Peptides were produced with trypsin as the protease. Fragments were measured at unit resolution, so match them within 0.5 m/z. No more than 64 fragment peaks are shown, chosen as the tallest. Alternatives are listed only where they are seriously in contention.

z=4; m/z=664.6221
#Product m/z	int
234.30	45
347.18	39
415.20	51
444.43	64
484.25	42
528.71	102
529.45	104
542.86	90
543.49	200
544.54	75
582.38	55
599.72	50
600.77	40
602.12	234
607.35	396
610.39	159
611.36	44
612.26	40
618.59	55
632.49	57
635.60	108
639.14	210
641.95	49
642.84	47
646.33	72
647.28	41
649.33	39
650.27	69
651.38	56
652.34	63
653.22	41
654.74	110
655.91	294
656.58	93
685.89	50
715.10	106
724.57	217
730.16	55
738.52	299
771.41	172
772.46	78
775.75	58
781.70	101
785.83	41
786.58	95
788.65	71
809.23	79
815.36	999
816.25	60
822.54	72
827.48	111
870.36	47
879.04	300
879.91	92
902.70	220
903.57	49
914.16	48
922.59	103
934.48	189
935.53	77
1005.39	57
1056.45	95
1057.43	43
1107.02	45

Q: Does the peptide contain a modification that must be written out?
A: No, nothing to report.

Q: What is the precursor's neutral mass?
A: Neutral mass: 2654.459 Da; formula: (m/z − 1.00728) × 4.

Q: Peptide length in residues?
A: Residues: 25.

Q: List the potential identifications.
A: VLTEASTTGRVDDLLGLKENVIVGR [0.99]

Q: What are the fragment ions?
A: 444.43 -> y4, 542.86 -> y10^2+, 543.49 -> y5, 544.54 -> y5 isotope, 655.91 -> y12^2+, 715.10 -> y20^3+, 730.16 -> b14^2+, 738.52 -> y21^3+ or b21^3+, 771.41 -> y14^2+, 781.70 -> y22^3+, 786.58 -> y7 or b15^2+, 815.36 -> y23^3+ or b16^2+

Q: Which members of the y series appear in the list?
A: y4, y5, y10, y12, y14, y20 and y22.

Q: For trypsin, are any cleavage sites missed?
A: 2 in total, after R10 and K18.

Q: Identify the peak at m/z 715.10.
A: You are looking at y20^3+ at m/z 715.10, which corresponds to the last 20 residues (STTGRVDDLLGLKENVIVGR), charge 3+.

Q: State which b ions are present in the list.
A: b14.